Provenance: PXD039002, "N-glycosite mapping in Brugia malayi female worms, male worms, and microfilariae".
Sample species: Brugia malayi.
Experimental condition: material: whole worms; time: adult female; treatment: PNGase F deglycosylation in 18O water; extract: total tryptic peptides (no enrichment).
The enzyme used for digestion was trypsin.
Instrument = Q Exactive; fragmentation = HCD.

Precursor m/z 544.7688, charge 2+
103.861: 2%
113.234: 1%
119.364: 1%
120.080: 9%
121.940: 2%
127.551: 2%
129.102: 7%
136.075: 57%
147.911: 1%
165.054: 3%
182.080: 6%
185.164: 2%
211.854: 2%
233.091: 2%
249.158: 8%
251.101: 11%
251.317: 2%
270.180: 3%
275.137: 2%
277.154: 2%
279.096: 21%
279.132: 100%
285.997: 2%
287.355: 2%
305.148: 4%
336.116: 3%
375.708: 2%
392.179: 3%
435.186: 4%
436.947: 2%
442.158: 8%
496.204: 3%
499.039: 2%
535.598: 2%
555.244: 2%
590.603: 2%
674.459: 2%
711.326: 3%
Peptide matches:
1. YDYIVGVPY (99%)
Modified residues: none | Calculated monoisotopic mass: 1087.5226 Da | Precursor error: +0.4 ppm | Cleavage: one end was not made by the enzyme
Marked peaks: y2 = 279.132, immonium Y = 136.075, b2 = 279.096, a2 = 251.101, b3 = 442.158, internal YI-CO = 249.158, y1 = 182.080, internal IVG = 270.180, b6 = 711.326, internal DYI = 392.179, b4 = 555.244, internal YI = 277.154